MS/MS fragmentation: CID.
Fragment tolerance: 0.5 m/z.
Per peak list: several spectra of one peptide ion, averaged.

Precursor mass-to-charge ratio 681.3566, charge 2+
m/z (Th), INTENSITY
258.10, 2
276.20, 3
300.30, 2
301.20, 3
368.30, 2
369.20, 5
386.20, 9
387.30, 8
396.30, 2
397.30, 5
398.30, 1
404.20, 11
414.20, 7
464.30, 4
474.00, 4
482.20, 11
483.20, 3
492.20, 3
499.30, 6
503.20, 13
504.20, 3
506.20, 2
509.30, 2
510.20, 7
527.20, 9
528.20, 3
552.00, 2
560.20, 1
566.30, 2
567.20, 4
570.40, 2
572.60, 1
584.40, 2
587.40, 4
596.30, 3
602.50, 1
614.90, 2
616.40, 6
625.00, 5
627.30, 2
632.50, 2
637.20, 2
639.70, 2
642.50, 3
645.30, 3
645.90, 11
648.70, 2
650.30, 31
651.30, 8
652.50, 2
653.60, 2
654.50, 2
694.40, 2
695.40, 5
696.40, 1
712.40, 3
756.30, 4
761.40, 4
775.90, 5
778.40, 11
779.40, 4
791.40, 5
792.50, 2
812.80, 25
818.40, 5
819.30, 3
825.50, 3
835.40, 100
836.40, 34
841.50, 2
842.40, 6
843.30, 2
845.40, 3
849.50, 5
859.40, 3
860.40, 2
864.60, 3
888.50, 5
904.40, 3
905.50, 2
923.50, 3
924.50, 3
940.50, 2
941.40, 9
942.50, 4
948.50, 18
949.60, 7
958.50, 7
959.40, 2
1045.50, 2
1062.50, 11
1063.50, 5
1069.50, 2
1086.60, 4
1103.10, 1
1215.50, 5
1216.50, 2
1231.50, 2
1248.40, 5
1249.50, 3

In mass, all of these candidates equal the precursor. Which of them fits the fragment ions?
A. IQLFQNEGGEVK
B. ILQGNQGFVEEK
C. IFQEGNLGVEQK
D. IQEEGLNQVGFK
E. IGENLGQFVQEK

The answer is IGENLGQFVQEK, option E.

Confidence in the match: 0.99
Marked peaks:
276.20: y2+
404.20: y3+
503.20: y4+
650.30: y5+
778.40: y6+
835.40: y7+
948.50: y8+
1062.50: y9+
414.20: b4+
527.20: b5+
584.40: b6+
712.40: b7+
859.40: b8+
958.50: b9+
1086.60: b10+
1215.50: b11+
258.10: y2-H2O+
761.40: y6-NH3+
818.40: y7-NH3+
1045.50: y9-NH3+
509.30: b5-H2O+
510.20: b5-NH3+
566.30: b6-H2O+
567.20: b6-NH3+
695.40: b7-NH3+
842.40: b8-NH3+
940.50: b9-H2O+
941.40: b9-NH3+
1069.50: b10-NH3+
499.30: a5+
386.20: a4+ or y3-H2O+
504.20: y4+ 13C
528.20: b5+ 13C
651.30: y5+ 13C
696.40: b7-NH3+ 13C
779.40: y6+ 13C
836.40: y7+ 13C
843.30: b8-NH3+ 13C
942.50: b9-NH3+ 13C
949.60: y8+ 13C
959.40: b9+ 13C
1063.50: y9+ 13C
1216.50: b11+ 13C